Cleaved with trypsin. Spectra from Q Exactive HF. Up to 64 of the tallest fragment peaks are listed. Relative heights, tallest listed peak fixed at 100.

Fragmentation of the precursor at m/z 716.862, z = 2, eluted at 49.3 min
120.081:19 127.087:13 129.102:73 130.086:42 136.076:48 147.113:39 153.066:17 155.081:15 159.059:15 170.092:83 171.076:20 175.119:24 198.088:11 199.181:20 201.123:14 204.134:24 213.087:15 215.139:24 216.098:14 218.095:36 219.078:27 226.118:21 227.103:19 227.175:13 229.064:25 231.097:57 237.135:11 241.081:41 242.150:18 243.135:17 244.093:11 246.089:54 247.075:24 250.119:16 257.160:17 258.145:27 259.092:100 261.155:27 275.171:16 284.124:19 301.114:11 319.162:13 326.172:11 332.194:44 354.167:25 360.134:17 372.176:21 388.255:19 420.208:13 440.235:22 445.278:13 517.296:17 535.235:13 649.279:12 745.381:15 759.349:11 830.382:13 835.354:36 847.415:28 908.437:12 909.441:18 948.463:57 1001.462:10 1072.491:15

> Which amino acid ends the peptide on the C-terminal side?
Lysine, symbol K.

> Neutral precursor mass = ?
It comes to 1431.709 Da, via (m/z − 1.00728) × 2.

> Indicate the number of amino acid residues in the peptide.
12 residues long.

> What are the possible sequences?
EELLTSQDELQK
Reliability: very high
Also possible: none

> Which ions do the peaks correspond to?
- y1, 147.113
- y2, 275.171
- y3, 388.255
- y4, 517.296
- y7, 847.415
- y8, 948.463
- b2, 259.092
- b3, 372.176
- y1-H2O, 129.102
- y1-NH3, 130.086
- y2-H2O, 257.160
- y2-NH3, 258.145
- y7-NH3, 830.382
- b2-H2O, 241.081
- b3-H2O, 354.167
- a2, 231.097
Looks chimeric with: NMNYYGDGAIANK (2+), giving b2 246.089, y2 261.155, y3 332.194, b3 360.134, y4 445.278, y8 745.381